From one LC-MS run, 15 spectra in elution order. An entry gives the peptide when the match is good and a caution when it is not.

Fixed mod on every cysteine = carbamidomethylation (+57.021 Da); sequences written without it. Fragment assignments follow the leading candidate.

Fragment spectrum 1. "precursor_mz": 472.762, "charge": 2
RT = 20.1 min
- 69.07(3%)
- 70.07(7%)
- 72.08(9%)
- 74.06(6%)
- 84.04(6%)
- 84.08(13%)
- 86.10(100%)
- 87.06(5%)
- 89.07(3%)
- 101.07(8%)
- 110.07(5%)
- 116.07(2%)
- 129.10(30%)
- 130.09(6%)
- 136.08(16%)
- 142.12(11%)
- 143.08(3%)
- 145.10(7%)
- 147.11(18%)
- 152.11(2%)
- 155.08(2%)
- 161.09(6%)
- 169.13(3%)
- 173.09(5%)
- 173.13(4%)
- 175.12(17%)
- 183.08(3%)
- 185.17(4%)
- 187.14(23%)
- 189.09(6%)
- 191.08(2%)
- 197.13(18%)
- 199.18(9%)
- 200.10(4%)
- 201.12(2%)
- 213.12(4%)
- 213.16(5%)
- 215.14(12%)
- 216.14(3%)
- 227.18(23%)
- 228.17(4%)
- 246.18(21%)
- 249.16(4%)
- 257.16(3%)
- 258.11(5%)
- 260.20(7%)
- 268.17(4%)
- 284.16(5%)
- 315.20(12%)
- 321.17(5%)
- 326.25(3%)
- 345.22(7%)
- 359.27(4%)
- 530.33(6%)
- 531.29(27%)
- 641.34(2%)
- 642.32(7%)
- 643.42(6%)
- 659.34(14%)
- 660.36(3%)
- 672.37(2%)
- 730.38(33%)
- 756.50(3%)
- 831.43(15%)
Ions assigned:
imm. V: 72.08
imm. T: 74.06
imm. E-H2O: 84.04
imm. L/I: 86.10
imm. Q: 101.07
internal TA-CO: 145.10
internal TA-H2O: 155.08
internal TA: 173.09
y1: 175.12
a2: 187.14
b2-H2O: 197.13
internal AQ: 200.10
b2: 215.14
y2-NH3: 257.16
internal GEA: 258.11
b3-H2O: 268.17
y6-H2O^2: 321.17
y3: 345.22
y5: 531.29
y6-H2O: 641.34
y6-NH3: 642.32
y6: 659.34
y7: 730.38
y8: 831.43
Best candidate: ITAQGEAVR (95%)

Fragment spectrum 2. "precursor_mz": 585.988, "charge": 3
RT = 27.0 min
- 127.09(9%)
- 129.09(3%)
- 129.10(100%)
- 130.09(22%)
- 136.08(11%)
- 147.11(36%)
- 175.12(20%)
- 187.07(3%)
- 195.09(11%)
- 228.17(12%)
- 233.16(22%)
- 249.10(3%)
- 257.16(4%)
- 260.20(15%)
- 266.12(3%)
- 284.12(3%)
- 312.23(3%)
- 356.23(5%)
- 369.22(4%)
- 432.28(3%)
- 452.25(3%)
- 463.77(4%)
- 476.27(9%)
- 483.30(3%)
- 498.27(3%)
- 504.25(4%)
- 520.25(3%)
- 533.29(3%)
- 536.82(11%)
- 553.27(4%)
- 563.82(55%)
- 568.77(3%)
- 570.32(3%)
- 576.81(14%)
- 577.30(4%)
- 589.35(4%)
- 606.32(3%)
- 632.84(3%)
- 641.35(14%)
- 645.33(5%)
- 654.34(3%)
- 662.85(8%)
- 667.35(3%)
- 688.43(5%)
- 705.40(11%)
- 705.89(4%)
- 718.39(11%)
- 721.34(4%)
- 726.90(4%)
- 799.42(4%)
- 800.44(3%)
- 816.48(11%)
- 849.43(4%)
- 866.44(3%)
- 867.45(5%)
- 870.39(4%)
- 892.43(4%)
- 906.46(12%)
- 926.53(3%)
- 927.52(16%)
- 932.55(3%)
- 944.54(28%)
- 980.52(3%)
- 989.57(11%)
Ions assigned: -
Best candidate: no reliable match

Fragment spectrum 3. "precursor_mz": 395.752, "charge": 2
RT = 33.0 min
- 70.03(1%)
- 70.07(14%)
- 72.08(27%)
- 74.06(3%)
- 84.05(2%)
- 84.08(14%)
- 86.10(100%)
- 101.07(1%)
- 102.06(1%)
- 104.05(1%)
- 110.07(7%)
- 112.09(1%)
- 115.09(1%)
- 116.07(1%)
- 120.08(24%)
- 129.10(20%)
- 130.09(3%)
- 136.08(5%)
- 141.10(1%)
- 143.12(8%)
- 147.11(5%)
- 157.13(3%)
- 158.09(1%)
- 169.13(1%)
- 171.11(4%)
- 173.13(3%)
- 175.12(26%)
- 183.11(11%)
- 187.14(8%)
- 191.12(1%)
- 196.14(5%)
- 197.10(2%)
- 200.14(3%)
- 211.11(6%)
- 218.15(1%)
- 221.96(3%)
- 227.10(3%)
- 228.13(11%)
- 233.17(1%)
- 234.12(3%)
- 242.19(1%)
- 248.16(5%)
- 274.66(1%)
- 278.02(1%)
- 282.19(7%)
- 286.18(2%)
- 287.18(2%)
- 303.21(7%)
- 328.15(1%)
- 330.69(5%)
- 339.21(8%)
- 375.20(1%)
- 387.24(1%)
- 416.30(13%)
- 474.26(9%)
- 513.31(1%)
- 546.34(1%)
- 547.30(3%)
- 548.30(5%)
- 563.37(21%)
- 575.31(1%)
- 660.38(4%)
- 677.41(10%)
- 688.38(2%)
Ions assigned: -
Best candidate: not identified

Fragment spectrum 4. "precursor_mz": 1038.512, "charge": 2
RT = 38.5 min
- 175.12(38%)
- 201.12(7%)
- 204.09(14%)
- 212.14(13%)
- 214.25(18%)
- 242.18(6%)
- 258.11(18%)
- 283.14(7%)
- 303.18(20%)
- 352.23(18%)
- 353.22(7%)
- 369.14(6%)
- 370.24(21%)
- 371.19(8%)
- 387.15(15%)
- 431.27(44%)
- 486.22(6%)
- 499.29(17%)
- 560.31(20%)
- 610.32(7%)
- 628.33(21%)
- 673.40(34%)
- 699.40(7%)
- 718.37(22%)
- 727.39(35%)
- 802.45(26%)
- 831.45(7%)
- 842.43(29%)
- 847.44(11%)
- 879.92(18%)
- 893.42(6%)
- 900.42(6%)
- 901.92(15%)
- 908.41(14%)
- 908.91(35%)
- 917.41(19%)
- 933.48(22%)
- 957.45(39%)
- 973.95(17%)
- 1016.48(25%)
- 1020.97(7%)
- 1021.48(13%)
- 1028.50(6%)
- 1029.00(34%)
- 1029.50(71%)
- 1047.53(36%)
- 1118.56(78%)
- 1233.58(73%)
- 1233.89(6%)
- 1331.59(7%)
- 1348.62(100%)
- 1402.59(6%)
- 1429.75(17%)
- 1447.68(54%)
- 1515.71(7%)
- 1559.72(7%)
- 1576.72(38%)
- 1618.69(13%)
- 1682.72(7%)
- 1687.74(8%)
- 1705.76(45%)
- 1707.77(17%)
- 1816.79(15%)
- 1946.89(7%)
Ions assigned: -
Best candidate: no reliable match

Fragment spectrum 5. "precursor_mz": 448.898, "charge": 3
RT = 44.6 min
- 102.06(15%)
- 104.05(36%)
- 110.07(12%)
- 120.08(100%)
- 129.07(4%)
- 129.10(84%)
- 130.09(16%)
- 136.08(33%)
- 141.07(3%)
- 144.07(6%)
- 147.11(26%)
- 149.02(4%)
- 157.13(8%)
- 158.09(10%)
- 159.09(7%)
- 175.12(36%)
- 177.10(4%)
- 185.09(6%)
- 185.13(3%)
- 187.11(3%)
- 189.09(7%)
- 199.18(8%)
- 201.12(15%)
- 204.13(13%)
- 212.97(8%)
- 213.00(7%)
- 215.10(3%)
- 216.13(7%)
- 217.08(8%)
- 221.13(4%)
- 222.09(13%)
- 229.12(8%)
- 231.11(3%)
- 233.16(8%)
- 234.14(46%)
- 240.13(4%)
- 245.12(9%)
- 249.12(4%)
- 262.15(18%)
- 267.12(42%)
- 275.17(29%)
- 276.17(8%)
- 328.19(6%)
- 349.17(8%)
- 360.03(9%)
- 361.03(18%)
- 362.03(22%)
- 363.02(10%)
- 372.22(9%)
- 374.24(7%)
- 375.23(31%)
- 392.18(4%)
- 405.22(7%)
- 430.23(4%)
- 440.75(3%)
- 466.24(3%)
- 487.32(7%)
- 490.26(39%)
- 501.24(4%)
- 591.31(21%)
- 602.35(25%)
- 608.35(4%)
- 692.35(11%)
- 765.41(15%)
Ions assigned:
imm. E: 102.06
imm. F: 120.08
y1-NH3: 158.09
y1: 175.12
y2-NH3: 245.12
y2: 262.15
b2: 276.17
y3: 375.23
y4: 490.26
y5: 591.31
y6: 692.35
Best candidate: FKFTETTDLSR (98%)

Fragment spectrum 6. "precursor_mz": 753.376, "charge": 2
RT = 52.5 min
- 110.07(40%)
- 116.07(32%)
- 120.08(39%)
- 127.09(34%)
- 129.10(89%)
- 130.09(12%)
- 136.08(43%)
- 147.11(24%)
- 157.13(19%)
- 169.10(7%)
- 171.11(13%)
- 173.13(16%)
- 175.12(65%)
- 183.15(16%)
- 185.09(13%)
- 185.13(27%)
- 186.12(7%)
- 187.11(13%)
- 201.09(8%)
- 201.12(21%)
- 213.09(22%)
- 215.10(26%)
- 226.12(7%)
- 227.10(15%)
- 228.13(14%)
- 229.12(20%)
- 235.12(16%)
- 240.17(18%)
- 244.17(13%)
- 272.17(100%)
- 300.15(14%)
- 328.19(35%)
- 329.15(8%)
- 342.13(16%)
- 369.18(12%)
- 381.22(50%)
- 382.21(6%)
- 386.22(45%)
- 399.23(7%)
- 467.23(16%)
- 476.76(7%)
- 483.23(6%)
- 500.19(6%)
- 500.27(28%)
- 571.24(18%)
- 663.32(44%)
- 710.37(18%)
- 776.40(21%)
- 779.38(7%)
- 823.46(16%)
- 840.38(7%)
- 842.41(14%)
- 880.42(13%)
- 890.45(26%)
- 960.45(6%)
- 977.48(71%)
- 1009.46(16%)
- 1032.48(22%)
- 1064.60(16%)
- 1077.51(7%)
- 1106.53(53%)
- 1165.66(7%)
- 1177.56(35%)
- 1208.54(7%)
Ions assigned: -
Best candidate: none found

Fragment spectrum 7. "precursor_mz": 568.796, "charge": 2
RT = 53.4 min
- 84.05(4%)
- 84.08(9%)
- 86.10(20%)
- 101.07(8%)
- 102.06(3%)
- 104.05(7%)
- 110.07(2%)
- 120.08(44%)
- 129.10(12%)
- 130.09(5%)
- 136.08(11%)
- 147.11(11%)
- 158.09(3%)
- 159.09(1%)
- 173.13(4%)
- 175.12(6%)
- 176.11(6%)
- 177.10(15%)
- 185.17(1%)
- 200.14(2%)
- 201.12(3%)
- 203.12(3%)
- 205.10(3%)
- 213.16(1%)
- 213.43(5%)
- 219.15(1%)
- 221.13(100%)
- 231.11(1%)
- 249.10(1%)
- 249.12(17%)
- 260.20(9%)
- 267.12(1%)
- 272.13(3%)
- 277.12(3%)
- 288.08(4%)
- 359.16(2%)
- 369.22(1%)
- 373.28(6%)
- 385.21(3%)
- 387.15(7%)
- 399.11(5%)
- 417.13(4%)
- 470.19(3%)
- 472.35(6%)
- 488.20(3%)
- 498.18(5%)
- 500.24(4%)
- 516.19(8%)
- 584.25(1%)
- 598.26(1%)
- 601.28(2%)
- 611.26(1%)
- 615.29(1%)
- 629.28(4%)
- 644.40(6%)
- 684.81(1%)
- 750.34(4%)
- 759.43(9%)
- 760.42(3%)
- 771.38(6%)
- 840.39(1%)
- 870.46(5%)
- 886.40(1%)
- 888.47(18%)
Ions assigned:
imm. E-H2O: 84.05
imm. K-NH3: 84.08
imm. L/I: 86.10
imm. E: 102.06
imm. M: 104.05
imm. H: 110.07
imm. F: 120.08
y1-H2O: 129.10
y1-NH3: 130.09
y1: 147.11
internal SL-CO: 173.13
internal SL: 201.12
a2: 221.13
b2-H2O: 231.11
b2: 249.12
y2: 260.20
internal FE: 277.12
y6: 759.43
Best candidate: TFEHKM[+15.9949]SLK (25%)

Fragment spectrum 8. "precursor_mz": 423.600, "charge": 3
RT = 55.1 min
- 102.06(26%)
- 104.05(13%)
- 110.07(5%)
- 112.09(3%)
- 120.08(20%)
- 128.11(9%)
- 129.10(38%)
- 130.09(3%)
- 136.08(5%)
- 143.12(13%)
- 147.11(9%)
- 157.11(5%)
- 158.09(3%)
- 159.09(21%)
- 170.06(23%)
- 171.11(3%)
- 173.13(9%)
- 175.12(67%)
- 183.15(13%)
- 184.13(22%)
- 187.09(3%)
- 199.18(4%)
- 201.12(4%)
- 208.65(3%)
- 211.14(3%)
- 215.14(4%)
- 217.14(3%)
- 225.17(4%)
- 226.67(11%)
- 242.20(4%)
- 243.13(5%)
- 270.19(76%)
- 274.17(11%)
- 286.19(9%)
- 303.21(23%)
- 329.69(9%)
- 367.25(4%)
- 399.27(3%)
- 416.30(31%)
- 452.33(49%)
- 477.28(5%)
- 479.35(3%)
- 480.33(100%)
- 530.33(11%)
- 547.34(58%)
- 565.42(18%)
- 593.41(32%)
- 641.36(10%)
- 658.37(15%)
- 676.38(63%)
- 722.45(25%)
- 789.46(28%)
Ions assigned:
imm. M: 104.05
imm. R-NH3: 112.09
y1-H2O: 129.10
y1-NH3: 130.09
y1: 147.11
y3^2: 208.65
y4^2: 274.17
y2-NH3: 286.19
y2: 303.21
y3-NH3: 399.27
y3: 416.30
y4: 547.34
b7: 722.45
Best candidate: NIGPKVIMIRK (50%)

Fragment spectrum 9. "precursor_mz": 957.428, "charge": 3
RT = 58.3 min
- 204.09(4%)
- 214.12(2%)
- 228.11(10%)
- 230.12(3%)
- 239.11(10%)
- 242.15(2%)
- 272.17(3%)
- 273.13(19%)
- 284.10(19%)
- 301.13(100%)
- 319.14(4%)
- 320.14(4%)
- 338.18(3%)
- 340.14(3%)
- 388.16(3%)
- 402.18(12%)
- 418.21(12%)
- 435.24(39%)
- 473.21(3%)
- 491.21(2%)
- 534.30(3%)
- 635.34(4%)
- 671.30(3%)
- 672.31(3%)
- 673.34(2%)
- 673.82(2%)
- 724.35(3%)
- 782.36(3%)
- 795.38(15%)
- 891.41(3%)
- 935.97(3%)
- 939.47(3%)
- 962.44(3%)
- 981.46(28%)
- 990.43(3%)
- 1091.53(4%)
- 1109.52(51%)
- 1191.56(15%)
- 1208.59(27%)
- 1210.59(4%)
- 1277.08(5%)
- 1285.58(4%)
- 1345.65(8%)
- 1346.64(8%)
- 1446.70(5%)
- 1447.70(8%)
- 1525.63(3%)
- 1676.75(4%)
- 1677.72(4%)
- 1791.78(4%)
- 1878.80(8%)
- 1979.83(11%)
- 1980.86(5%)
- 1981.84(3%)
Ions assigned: -
Best candidate: unassigned

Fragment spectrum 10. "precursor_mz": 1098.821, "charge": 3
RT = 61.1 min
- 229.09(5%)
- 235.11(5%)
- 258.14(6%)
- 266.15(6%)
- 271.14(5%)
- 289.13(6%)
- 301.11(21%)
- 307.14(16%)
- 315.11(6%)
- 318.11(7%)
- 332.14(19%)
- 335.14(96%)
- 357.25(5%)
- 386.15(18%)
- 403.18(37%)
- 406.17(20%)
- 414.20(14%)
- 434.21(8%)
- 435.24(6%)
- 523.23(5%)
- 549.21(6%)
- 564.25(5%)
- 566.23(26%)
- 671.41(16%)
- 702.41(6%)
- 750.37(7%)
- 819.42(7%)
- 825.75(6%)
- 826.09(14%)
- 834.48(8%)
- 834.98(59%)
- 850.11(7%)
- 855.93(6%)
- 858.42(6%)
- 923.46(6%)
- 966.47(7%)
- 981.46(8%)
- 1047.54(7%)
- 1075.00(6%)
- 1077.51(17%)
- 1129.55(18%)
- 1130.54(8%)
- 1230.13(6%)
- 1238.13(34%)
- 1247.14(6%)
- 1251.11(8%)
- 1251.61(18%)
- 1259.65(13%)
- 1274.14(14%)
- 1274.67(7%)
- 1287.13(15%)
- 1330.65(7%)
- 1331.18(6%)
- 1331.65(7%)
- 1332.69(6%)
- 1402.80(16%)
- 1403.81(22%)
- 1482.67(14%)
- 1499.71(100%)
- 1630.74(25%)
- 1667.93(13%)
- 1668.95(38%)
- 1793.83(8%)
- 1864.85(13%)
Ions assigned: -
Best candidate: no peptide assigned

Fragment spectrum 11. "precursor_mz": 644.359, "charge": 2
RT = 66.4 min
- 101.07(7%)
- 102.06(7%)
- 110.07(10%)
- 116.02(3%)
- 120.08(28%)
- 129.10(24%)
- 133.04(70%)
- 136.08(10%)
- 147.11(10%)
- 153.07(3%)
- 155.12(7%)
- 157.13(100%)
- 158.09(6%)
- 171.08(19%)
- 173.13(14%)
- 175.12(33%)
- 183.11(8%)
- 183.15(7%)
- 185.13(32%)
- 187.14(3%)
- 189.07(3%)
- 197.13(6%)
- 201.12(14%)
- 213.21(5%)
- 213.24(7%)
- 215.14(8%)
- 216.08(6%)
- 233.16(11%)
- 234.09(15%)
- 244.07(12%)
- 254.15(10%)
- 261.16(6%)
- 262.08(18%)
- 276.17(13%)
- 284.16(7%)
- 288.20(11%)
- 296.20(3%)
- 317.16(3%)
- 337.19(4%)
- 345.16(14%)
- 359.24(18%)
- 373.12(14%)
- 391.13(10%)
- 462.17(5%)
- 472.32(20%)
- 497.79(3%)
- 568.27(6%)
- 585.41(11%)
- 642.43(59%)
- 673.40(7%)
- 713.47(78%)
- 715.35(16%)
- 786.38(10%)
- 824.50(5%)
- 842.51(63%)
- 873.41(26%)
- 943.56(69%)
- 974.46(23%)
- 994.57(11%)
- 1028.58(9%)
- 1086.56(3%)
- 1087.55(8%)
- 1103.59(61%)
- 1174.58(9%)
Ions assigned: -
Best candidate: unassigned
Part of the spectrum fits: LSLTSAFYETR, charge 2, m/z 644.33; its peaks: y1 175.12, b2 201.12, y2 276.17, y4 568.27, y5 715.35, y6 786.38, y7 873.41, y8 974.46, y9 1087.55, y10 1174.58

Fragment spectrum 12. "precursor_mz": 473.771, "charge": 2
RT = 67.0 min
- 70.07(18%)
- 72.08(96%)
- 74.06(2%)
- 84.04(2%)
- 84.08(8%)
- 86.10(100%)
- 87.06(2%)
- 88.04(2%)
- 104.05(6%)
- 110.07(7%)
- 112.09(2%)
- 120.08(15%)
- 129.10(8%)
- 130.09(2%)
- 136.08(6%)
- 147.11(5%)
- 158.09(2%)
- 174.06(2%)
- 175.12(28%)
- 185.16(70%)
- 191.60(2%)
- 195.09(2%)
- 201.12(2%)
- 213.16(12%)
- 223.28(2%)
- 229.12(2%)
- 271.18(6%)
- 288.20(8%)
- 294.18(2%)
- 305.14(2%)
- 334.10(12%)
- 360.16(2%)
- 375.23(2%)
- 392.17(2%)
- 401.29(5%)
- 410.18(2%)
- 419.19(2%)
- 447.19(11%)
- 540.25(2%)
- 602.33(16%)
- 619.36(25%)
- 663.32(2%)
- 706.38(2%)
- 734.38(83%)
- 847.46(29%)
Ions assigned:
imm. V: 72.08
imm. E-H2O: 84.04
imm. L/I: 86.10
imm. M: 104.05
imm. R-NH3: 112.09
y1-NH3: 158.09
y1: 175.12
a2: 185.16
b2: 213.16
y2-NH3: 271.18
y2: 288.20
b5: 602.33
y6: 734.38
y7: 847.46
Best candidate: VIIEM[+15.9949]GLR (25%)

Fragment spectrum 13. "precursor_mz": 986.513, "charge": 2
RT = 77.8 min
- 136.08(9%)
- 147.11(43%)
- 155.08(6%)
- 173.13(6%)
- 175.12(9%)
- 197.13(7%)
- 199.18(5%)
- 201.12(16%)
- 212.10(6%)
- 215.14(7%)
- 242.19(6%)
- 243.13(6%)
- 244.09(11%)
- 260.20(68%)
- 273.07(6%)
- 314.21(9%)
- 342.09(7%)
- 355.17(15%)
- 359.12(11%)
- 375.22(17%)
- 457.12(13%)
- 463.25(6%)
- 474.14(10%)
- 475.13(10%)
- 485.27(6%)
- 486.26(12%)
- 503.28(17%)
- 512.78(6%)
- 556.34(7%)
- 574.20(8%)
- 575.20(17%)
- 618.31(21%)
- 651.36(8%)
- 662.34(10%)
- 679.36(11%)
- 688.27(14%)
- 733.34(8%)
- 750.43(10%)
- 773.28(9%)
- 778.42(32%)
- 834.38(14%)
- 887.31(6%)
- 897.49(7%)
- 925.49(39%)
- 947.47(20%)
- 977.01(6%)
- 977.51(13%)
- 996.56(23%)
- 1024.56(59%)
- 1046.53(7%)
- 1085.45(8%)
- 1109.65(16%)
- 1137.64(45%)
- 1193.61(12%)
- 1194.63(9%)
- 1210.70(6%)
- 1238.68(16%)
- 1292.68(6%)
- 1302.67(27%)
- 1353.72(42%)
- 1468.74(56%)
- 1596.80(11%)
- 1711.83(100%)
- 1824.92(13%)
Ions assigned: -
Best candidate: unknown

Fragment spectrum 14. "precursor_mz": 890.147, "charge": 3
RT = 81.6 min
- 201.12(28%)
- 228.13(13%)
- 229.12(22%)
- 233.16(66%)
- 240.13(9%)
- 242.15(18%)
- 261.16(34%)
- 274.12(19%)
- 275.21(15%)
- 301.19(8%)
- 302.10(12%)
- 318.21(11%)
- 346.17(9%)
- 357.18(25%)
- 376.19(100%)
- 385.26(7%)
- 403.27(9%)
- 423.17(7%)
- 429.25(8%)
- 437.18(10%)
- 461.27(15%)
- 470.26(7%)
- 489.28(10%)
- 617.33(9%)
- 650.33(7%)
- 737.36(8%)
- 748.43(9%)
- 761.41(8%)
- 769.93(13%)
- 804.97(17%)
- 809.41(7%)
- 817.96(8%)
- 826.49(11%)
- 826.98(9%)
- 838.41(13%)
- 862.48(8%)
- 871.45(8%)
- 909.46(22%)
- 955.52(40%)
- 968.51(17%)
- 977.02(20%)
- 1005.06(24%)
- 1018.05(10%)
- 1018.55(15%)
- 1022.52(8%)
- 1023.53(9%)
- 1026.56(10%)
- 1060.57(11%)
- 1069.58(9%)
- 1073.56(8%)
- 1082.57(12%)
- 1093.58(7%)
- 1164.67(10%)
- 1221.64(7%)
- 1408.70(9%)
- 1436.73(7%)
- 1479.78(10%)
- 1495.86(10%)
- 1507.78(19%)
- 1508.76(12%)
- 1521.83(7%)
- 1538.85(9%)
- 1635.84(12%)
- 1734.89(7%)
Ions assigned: -
Best candidate: no confident match

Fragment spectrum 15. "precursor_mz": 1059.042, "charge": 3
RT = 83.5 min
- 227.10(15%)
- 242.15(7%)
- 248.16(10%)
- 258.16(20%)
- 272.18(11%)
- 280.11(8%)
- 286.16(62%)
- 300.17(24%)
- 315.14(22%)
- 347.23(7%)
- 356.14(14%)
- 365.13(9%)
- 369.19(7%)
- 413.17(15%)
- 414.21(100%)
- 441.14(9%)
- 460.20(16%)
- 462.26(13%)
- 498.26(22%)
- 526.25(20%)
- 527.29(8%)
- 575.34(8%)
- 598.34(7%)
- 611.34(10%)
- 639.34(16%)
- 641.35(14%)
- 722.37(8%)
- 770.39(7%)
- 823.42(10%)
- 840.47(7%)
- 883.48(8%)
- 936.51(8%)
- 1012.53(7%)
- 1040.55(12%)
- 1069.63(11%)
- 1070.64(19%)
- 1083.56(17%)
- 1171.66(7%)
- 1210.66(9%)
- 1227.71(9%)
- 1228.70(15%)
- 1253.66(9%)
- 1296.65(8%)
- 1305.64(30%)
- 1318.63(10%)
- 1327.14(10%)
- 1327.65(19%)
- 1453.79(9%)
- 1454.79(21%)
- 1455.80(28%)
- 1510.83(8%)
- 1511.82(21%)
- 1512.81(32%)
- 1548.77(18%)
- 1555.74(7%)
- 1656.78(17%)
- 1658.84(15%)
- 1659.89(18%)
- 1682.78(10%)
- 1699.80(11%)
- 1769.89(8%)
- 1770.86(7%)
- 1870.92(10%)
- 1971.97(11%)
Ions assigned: -
Best candidate: none found
Part of the spectrum fits: IWCFGPEGTGPNLLIDVTK, charge 2, m/z 1059.04; its peaks: y2 248.16, b2 300.17, y3 347.23, b3 460.20, y5 575.34, y10 1069.63, y14 1453.79

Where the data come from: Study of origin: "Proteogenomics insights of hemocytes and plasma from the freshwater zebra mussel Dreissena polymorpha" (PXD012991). The sample was taken from Dreissena polymorpha. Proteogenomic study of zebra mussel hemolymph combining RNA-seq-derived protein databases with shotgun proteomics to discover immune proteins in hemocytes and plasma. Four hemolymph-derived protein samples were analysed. Cleavage enzyme: trypsin. Spectra were acquired on Q Exactive.